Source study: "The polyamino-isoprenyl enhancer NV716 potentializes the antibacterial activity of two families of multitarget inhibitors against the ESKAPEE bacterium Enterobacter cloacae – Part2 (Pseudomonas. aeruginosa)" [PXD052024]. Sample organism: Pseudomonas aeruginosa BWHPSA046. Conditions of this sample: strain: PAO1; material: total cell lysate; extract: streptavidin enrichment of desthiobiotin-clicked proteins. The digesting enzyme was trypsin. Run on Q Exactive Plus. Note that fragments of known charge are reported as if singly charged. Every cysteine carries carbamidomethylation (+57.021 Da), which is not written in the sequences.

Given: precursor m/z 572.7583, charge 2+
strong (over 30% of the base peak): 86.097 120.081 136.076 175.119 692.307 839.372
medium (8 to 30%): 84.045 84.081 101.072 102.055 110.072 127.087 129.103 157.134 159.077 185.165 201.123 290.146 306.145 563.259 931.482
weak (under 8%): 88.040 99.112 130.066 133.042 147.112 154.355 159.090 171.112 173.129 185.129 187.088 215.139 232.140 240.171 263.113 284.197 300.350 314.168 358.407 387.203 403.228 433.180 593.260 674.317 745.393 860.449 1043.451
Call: TGFFECVER
Match confidence: 99%
Alternatives: none in contention
Modifications: only the fixed ones
Molecular formula: C50H73N13O16S
Theoretical neutral mass: 1143.5019 Da
Precursor mass error: +0.1 ppm
Backbone bonds with an ion: 7 of 8
Residues whose order the peaks leave open: V7-E8
Assigned peaks:
120.081 → imm F
839.372 → y6
175.119 → y1
692.307 → y5
159.077 → b2
563.259 → y4
306.145 → b3
84.045 → imm E-H2O
102.055 → imm E
1043.451 → y8
403.228 → y3
133.042 → imm C(cam)